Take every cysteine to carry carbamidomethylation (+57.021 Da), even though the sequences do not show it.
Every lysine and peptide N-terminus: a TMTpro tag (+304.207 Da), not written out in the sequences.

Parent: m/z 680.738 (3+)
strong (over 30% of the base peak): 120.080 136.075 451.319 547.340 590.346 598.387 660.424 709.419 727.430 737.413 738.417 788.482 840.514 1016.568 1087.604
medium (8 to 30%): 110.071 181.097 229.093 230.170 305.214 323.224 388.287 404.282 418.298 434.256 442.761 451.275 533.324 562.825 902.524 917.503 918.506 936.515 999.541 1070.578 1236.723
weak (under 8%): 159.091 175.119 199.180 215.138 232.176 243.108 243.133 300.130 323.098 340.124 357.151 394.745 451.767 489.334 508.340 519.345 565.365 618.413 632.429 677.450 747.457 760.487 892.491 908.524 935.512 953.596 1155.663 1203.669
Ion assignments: 120.080 -> imm. F, 215.138 -> internal LE-CO, 229.093 -> internal NN, 243.108 -> internal QN, 243.133 -> internal LE, 300.130 -> internal NNA, 305.214 -> whole tag, 357.151 -> internal QNN, 434.256 -> b1, 451.319 -> y1, 519.345 -> a2, 547.340 -> b2, 598.387 -> y2, 632.429 -> a3, 660.424 -> b3, 709.419 -> y3-H2O, 727.430 -> y3, 760.487 -> a4, 788.482 -> b4, 840.514 -> y4, 902.524 -> b5, 953.596 -> y5, 999.541 -> b6-NH3, 1016.568 -> b6, 1070.578 -> b7-NH3, 1087.604 -> b7
Leading candidate: ELLQNNALLEFK
Confidence: firm, 99%
Calculated mass: 2039.1912 Da
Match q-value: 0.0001
Protein: G-protein-signaling modulator 2 (Gpsm2, Q8VDU0)
Protein positions: 664-675
Precursor neutral mass: 2039.192 Da
Stretches of unproven order: none

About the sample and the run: Taxon: Mus musculus. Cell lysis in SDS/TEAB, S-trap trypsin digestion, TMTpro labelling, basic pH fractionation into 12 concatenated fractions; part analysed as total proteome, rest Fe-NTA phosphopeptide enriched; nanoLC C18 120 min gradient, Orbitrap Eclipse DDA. Protein digestion was performed with trypsin.